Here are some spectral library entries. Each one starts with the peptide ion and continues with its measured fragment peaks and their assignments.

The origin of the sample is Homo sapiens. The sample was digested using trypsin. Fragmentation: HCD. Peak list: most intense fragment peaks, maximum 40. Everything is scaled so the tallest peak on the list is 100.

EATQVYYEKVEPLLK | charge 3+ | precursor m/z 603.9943
1) m=129.103 h=52 y1-H2O
2) m=130.087 h=21 y1-NH3
3) m=136.076 h=50 Imm-Y
4) m=147.113 h=38 y1
5) m=155.082 h=29
6) m=173.092 h=36 a2
7) m=183.077 h=33 b2-H2O
8) m=212.103 h=22 int TQ-H2O
9) m=230.114 h=55 int TQ
10) m=234.145 h=25
11) m=235.145 h=16
12) m=260.197 h=24 y2
13) m=283.140 h=31 int ATQ-H2O
14) m=284.123 h=29 b3-H2O
15) m=299.139 h=19
16) m=301.151 h=20 int ATQ
17) m=384.717 h=17
18) m=394.172 h=34
19) m=412.182 h=29 b4-H2O
20) m=470.334 h=69 y4
21) m=502.267 h=17
22) m=502.602 h=33
23) m=511.267 h=31
24) m=511.608 h=24
25) m=559.828 h=47 y9++
26) m=586.311 h=24
27) m=586.646 h=29
28) m=599.376 h=20 y5
29) m=636.830 h=23
30) m=641.359 h=100 y10++
31) m=690.893 h=81 y11++
32) m=698.451 h=40 y6
33) m=746.411 h=59 y12-NH3++
34) m=790.342 h=33
35) m=805.446 h=21 y13++
36) m=805.947 h=22 y13++ isotope
37) m=826.541 h=29 y7
38) m=955.585 h=29 y8
39) m=1118.646 h=26 y9
40) m=1281.718 h=17 y10
Probability correct: 99%

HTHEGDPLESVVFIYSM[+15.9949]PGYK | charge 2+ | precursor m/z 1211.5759
1) m=136.075 h=7 Imm-Y
2) m=155.081 h=7 int PG
3) m=239.113 h=23 b2
4) m=267.108 h=9 int HE
5) m=310.175 h=11 y2
6) m=314.135 h=16
7) m=318.144 h=13 int PGY
8) m=340.150 h=6
9) m=376.171 h=6 b3
10) m=396.149 h=7
11) m=439.155 h=35 int HEGD
12) m=446.237 h=7 y4-H2O
13) m=464.248 h=100 y4
14) m=505.213 h=11 b4
15) m=540.202 h=11
16) m=547.285 h=15 y5-CH4SO
17) m=565.205 h=8
18) m=592.768 h=16 b11-H2O++
19) m=601.772 h=9 b11++
20) m=611.282 h=7 y5
21) m=634.318 h=15 y6-CH4SO
22) m=651.307 h=12 b12++
23) m=659.250 h=16 b6-H2O
24) m=677.261 h=56 b6
25) m=698.315 h=12 y6
26) m=724.841 h=12 b13++
27) m=797.379 h=17 y7-CH4SO
28) m=861.375 h=12 y7
29) m=910.465 h=6 y8-CH4SO
30) m=1016.436 h=7 b9
31) m=1057.530 h=11 y9-CH4SO
32) m=1156.609 h=6
33) m=1179.652 h=7
34) m=1180.090 h=8
35) m=1301.608 h=13 b12
36) m=1342.699 h=7 y12-CH4SO
37) m=1448.678 h=11 b13
38) m=1561.756 h=12 b14
39) m=1681.875 h=16 y15-CH4SO
40) m=1745.875 h=9 y15
Probability correct: 99%